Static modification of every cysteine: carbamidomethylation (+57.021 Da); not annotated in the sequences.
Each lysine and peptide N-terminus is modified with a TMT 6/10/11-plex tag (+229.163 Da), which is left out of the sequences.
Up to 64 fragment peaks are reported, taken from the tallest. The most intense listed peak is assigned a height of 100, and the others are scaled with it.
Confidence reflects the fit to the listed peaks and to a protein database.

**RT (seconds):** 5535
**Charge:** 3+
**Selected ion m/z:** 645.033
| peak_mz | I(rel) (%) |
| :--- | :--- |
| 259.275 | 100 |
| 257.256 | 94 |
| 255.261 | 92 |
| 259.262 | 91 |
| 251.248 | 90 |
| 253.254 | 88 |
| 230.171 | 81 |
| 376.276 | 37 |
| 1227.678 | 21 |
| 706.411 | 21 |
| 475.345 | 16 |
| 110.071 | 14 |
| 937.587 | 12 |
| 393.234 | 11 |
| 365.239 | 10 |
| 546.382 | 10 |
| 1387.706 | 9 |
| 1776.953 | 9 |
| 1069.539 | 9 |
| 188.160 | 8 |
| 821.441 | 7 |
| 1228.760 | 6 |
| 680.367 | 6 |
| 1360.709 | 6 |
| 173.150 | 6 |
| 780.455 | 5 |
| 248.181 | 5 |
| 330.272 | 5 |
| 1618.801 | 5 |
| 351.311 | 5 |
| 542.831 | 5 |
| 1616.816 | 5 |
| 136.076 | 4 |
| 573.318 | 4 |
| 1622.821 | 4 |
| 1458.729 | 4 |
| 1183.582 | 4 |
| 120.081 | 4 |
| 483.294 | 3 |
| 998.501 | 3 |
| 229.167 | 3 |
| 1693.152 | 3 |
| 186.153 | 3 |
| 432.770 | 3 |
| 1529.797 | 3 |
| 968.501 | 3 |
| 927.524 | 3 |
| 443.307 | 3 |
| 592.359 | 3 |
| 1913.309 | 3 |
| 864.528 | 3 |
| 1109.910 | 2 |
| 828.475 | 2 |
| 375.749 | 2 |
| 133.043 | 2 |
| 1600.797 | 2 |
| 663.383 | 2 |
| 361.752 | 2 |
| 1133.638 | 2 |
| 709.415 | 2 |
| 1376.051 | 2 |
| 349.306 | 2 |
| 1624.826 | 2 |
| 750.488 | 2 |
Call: YKNTFDCAVK, very high, 99%
PTMs: only the fixed ones | Elemental formula: C79[13C]12H144N17[15N]3O23S | Theoretical neutral mass: 1932.0748 Da | Matched intensity: 26% | Bonds covered: 9 of 9 | Source protein: Citrate transport protein (MGAL_10B017470, A0A8B6GQ82) | Residues: 265-274 | Taxon: Mytilus galloprovincialis | Precursor neutral mass: 1932.077 Da | Order taken from the database: none
Labelled peaks:
376.276: y1
475.345: y2
546.382: y3
706.411: y4
821.441: y5
968.501: y6
1183.582: y8
393.234: b1
750.488: b2
375.749: b2++
864.528: b3
432.770: b3++
483.294: b4++
1227.678: b6
1387.706: b7
1458.729: b8
365.239: a1
120.081: Imm-F
133.043: Imm-C(cam)
136.076: Imm-Y
230.171: whole tag

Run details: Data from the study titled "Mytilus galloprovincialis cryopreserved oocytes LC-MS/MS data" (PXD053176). The sample was prepared from Mytilus galloprovincialis. Cleavage enzyme: trypsin. Instrument | LTQ Orbitrap Elite.